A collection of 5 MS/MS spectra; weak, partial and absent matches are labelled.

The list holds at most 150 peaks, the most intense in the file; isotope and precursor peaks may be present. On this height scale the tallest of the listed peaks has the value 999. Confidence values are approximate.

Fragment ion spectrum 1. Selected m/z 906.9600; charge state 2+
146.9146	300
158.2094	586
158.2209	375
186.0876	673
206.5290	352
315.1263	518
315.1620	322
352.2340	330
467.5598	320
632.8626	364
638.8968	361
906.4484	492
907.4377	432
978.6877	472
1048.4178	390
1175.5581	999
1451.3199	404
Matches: {"NAEPLINLDVNNPDFK": "60%"}
Peak annotations: b2 186.09, b3 315.13, y10 1175.56

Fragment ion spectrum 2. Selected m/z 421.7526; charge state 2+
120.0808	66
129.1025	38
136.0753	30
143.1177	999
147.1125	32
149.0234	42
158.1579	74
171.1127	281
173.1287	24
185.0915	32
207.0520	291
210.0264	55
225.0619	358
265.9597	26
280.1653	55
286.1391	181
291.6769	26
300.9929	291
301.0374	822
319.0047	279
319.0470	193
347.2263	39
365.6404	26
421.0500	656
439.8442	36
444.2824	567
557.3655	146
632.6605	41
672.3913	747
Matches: {"GLDIPSIK": "99%"}
Peak annotations: y1-H2O 129.10, a2 143.12, y1 147.11, b2 171.11, int. PS 185.09, b3 286.14, y3 347.23, y4 444.28, y5 557.37, y6 672.39

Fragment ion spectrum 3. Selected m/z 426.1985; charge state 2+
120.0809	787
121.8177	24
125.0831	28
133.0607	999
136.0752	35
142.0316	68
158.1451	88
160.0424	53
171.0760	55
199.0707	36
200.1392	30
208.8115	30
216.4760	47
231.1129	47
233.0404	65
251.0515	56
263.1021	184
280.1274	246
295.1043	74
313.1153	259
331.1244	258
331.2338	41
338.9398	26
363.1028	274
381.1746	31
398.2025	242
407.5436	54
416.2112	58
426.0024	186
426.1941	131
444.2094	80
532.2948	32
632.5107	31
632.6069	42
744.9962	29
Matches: {"ESNIQFN": "90%"}
Peak annotations: Imm-F 120.08, y1 133.06, b2-H2O 199.07, y2-NH3 263.10, y2 280.13, b3-H2O 313.12, b3 331.12, a4 416.21, b4 444.21

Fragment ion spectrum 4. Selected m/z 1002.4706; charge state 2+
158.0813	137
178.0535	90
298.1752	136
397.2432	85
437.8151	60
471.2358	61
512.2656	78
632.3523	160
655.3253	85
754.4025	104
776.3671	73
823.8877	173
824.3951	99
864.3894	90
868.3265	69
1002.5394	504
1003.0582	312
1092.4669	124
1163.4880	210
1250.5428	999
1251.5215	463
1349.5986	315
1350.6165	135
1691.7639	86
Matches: {"ELDPSLVSANDSPSGMQTR": "90%"}
Peak annotations: int. PSL 298.18, int. PSLV 397.24, b6 655.33, b7 754.40, y7 776.37, y16(2+) 823.89, y16(2+)+i 824.40, y10 1092.47, y12 1250.54, y13 1349.60

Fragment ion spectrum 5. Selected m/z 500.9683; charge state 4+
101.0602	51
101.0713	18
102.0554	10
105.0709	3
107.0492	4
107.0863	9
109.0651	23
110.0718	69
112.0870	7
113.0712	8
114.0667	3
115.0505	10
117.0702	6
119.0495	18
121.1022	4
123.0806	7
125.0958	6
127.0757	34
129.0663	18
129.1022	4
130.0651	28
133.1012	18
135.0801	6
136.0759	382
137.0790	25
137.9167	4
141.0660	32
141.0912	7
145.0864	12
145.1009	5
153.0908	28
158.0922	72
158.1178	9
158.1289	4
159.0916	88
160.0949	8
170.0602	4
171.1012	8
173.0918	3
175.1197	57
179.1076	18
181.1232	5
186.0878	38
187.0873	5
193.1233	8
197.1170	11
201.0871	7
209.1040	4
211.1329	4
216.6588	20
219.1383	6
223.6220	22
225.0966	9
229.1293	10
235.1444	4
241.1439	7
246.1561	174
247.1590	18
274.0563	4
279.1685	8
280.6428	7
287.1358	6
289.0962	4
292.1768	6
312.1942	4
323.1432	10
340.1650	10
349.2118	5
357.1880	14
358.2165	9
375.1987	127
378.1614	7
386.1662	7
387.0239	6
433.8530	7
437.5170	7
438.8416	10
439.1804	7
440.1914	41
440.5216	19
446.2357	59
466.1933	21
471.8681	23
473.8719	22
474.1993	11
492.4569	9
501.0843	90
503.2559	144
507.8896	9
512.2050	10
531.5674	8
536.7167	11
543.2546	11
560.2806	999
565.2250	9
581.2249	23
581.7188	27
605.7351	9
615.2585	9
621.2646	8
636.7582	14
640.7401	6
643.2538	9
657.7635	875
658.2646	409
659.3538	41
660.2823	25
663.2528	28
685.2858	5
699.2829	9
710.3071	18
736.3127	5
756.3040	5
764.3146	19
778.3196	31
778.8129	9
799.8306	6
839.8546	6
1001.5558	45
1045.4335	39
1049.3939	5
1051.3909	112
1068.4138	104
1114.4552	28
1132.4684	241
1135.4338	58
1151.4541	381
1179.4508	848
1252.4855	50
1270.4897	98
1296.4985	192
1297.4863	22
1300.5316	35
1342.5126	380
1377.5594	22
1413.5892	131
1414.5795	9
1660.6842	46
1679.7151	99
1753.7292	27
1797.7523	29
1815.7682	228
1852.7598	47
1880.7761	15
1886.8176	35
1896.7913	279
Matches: {"SSSYSEANEPDLQM[Oxidation]ANGGK": "55%"}
Peak annotations: Imm-Q 101.07, Imm-E 102.06, y1-H2O 129.10, Imm-Y 136.08, Imm-Y+i 137.08, y5(2+) 223.62, y4-H2O 357.19, y4 375.20, y5 446.24, b5 512.21, b17 1797.75, y18-NH3 1896.79

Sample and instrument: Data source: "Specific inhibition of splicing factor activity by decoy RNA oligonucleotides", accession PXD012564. Species: Homo sapiens. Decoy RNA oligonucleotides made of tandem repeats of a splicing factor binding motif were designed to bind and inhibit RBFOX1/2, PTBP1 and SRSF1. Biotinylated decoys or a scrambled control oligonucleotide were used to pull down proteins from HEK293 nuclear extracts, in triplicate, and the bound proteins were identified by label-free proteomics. enzyme=trypsin. What were the spectra measured on? Q Exactive. The peak lists were processed by MaxQuant, which moves fragments of known charge to their 1+ m/z.